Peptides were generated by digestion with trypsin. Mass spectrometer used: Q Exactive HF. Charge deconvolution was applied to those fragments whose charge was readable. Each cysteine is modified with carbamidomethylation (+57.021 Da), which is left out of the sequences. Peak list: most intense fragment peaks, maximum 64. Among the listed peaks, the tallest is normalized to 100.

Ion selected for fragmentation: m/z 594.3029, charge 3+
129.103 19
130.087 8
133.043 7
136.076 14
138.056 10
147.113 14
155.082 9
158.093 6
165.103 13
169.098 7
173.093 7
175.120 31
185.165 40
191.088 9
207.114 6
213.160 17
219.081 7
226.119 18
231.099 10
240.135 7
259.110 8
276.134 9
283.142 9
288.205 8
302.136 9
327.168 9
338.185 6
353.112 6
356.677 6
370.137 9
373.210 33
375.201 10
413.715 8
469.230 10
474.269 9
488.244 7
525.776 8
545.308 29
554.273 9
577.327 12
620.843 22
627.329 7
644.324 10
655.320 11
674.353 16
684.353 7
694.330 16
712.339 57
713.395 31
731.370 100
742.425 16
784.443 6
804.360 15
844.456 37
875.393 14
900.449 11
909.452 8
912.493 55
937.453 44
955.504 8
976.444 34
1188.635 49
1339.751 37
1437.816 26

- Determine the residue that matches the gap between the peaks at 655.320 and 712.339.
  The spacing comes out at 57.019. That corresponds to glycine (G), residue mass 57.021.

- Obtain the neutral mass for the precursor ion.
  1779.887 Da, from (m/z − 1.00728) × 3.

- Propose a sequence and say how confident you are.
  1. RPGENTGPQLGEAVAER	almost certain, 99%

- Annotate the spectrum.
  y1-NH3: 158.093
y1: 175.120
internal GPQ: 283.142
b7^2: 356.677
y3: 375.201
b9^2: 469.230
y4: 474.269
b10^2: 525.776
y5: 545.308
b5: 554.273
a6: 627.329
b6: 655.320
y6: 674.353
b7-H2O: 694.330
b7: 712.339
y7: 731.370
y8: 844.456
a9: 909.452
b9: 937.453

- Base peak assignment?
  The peak at m/z 731.370 belongs to y7, i.e. the last 7 residues (GEAVAER), charge 1+.